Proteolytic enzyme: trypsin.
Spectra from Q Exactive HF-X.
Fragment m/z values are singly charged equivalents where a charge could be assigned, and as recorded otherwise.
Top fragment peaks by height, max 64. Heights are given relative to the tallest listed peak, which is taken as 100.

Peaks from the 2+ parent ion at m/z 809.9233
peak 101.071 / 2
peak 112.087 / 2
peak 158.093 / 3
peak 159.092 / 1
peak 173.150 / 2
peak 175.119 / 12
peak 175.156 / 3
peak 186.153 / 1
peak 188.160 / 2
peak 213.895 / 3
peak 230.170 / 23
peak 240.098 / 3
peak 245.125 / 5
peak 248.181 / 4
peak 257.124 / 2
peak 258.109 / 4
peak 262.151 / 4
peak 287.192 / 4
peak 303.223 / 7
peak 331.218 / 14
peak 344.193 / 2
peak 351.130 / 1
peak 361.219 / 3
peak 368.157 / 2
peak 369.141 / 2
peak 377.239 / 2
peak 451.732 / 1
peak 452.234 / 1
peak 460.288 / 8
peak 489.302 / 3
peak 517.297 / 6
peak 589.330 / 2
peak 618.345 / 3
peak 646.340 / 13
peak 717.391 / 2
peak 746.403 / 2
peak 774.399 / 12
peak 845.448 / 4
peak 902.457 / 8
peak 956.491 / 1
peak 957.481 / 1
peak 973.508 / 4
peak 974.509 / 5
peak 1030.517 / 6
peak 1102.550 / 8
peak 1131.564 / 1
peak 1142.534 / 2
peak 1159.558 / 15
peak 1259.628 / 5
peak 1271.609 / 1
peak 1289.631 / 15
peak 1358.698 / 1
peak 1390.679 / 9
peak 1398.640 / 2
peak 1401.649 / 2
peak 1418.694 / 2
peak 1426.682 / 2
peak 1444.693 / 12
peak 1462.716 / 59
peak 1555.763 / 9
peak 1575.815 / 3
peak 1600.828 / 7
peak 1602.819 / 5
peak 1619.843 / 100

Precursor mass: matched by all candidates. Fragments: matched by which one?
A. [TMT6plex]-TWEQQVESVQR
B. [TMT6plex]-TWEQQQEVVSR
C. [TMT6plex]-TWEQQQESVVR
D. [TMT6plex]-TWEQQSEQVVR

B, [TMT6plex]-TWEQQQEVVSR.

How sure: 0.99
Labelled peaks:
ion	m/z
intact tag	230.170
b7	1159.558
b1	331.218
b3	646.340
b4	774.399
y1	175.119
y4	460.288
y9	1102.550
b5	902.457
a1	303.223
b6	1030.517
b2	517.297
y2-NH3	245.125
y2	262.151
y8	973.508
y7	845.448
a3	618.345
a2	489.302
y1-NH3	158.093
y3	361.219
y6	717.391
y5	589.330
imm. R-NH3	112.087
y3-NH3	344.193
imm. Q	101.071
a4	746.403
b7-NH3	1142.534
a7	1131.564
y10-NH3	1271.609
imm. W	159.092